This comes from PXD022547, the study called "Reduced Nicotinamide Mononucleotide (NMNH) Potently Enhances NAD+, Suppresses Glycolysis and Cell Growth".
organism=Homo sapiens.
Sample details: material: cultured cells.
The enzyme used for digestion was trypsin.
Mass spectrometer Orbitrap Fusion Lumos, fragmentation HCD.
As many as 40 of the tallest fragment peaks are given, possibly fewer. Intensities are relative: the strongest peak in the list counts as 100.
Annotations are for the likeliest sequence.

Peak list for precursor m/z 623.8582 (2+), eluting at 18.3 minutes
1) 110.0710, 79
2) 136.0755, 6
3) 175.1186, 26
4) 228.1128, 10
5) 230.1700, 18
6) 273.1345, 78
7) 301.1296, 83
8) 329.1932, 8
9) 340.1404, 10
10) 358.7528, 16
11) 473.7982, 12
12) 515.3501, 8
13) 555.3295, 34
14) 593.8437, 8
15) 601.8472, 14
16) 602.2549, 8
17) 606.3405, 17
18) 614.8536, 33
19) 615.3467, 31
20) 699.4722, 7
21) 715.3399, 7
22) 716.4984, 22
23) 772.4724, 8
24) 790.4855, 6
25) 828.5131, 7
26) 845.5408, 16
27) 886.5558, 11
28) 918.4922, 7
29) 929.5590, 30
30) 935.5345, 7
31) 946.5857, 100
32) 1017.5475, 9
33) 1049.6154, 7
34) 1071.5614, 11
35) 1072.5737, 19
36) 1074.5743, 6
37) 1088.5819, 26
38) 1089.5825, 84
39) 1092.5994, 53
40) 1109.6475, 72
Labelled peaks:
- 110.0710: imm(H)
- 136.0755: imm(Y)
- 175.1186: y1
- 230.1700: whole tag
- 273.1345: a2
- 301.1296: b2
- 358.7528: y4++
- 473.7982: y6++
- 515.3501: y2-NH3
- 555.3295: y7++
- 602.2549: b5
- 614.8536: prec-H2O++
- 615.3467: prec-NH3++
- 699.4722: y4-NH3
- 715.3399: b6
- 716.4984: y4
- 828.5131: y5-NH3
- 845.5408: y5
- 929.5590: y6-NH3
- 946.5857: y6
- 1109.6475: y7
Proposed sequence: HYTEAIK[TMT6plex]R (near certain, 99%)
Modifications: a TMT 6/10/11-plex tag on K7
Formula: C53[13C]4H92N15[15N]O15
Share of listed intensity explained: 68%
Cleavages seen: 7 of 7
Protein's organism: Homo sapiens